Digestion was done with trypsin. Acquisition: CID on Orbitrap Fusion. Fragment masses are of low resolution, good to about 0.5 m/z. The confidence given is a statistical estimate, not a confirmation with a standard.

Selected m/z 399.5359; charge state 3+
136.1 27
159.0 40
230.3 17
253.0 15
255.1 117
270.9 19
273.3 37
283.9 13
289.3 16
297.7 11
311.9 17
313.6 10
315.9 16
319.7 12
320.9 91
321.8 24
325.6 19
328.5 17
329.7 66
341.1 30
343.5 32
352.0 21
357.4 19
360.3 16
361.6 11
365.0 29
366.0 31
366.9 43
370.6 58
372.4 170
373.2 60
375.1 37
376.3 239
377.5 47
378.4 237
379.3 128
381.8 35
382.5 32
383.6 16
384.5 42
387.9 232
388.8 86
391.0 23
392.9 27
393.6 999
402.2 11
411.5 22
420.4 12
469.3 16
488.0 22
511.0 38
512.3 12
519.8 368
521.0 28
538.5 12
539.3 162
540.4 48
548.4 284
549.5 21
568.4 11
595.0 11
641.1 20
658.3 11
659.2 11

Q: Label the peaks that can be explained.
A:
  136.1 immonium Y
  159.0 b2+
  320.9 b6-H2O++
  329.7 b6++
  376.3 y1+
  393.6 prec-H2O+++
  519.8 y6++
  539.3 y2+
  540.4 y2+ isotope
  548.4 y7++

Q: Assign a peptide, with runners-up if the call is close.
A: TGTHNM[Oxidation]YK[TMT6plex] (confidence 98%)

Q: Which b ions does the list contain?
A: b2 and b6.

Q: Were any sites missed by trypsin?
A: It has none.

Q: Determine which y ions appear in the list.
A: y1, y2, y6 and y7.

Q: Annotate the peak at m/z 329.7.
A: m/z 329.7 corresponds to b6++, i.e. the first 6 residues (TGTHNM), charge 2+.